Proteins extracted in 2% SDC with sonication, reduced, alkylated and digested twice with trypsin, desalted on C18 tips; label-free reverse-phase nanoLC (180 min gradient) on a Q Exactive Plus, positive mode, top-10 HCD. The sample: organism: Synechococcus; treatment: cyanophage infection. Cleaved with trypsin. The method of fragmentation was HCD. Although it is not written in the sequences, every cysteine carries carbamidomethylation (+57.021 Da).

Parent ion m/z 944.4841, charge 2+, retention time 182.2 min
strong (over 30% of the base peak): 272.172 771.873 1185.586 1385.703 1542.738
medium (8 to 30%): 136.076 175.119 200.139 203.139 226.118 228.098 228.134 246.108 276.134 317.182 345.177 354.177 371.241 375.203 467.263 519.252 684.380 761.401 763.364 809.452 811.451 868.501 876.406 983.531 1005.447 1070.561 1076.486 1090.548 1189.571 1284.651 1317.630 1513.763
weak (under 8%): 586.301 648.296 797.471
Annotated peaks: 175.119 (y1+); 200.139 (a2+); 228.134 (b2+); 272.172 (y2+); 276.134 (internal-FQ); 371.241 (y3+); 375.203 (b3+); 586.301 (b5-H2O+); 684.380 (y6+); 797.471 (y7+); 868.501 (y8+); 983.531 (y9+); 1070.561 (y10+); 1185.586 (y11+); 1284.651 (y12+); 1385.703 (y13+); 1513.763 (y14+)
Call: NLFQTVDSDALNQAVPR
Conf.: almost certain, 99%
Could also be: nothing close
Modifications: none
Mass error: +2.7 ppm
Explained intensity: 44%
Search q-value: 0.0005
Order not shown by the fragments: N1-L2, N12-A14